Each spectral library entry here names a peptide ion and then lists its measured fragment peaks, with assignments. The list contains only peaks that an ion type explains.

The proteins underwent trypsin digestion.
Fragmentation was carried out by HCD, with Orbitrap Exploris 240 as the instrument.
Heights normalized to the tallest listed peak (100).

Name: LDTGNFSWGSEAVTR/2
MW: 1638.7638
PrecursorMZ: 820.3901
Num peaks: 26
120.081 7 F immonium
175.119 12 y_1
201.124 11 a_2
229.119 26 b_2
273.120 13 TGN internal
276.167 13 y_2
375.235 6 y_3
388.146 5 DTGN internal
420.188 6 TGNF internal
446.273 11 y_4
484.204 14 b_5-NH3
501.230 7 b_5
575.321 6 y_5
631.273 5 b_6-NH3
648.301 9 b_6
662.348 14 y_6
719.369 82 y_7
811.885 5 precursor-NH3 2+
905.449 62 y_8
974.471 4 y_9-H2O
992.480 100 y_9
1139.549 40 y_10
1253.589 14 y_11
1310.615 16 y_12
1411.655 8 y_13
1526.685 4 y_14
Confidence: 99%

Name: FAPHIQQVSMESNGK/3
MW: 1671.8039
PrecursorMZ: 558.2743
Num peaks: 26
101.071 25 Q immonium
104.053 8 M immonium
110.071 9 H immonium
120.081 100 F immonium
129.102 12 y_1-H2O
147.113 9 y_1
191.118 55 a_2
204.135 10 y_2
219.113 32 b_2
235.119 34 PH internal
318.178 8 y_3
405.210 21 y_4
411.716 10 b_7 2+
476.262 12 PHIQ internal
516.240 8 y_5-H2O
534.252 26 y_5
604.321 20 PHIQQ internal
665.292 23 y_6
679.329 9 y_12 2+
694.368 18 b_6
719.346 13 y_13-NH3 2+
727.857 21 y_13 2+
752.325 81 y_7
822.427 30 b_7
851.393 14 y_8
1220.601 9 y_11
Confidence: 99%

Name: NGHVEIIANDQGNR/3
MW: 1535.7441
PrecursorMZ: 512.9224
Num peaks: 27
101.071 5 Q immonium
110.071 10 H immonium
112.087 4 R-NH3 immonium
157.134 7 IA-CO internal
158.093 4 y_1-NH3
175.119 11 y_1
185.129 5 IA internal
186.087 8 AN internal
301.115 7 AND internal
309.131 16 b_3
346.184 29 y_3
408.199 12 b_4
457.215 13 y_4-NH3
474.242 35 y_4
520.211 4 b_5-NH3
537.242 51 b_5
589.269 27 y_5
622.331 12 a_6
633.300 6 b_6-NH3
650.326 100 b_6
686.286 12 y_6-NH3
703.312 43 y_6
757.324 24 y_7-NH3
763.411 22 b_7
774.350 43 y_7
834.447 5 b_8
887.434 4 y_8
Confidence: 99%

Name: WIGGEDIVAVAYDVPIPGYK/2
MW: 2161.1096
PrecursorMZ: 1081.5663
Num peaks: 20
136.076 16 Y immonium
159.092 9 W immonium
272.176 45 a_2
300.172 12 b_2
318.145 6 PGY internal
359.120 7 GGED internal
464.251 100 y_4
640.274 6 b_6-H2O
658.284 11 b_6
674.388 50 y_6
743.374 7 a_7
771.369 8 b_7
773.457 17 y_7
888.485 7 y_8
941.475 6 b_9
1051.547 15 y_9
1122.584 31 y_10
1221.653 17 y_11
1292.692 28 y_12
1391.763 18 y_13
Confidence: 99%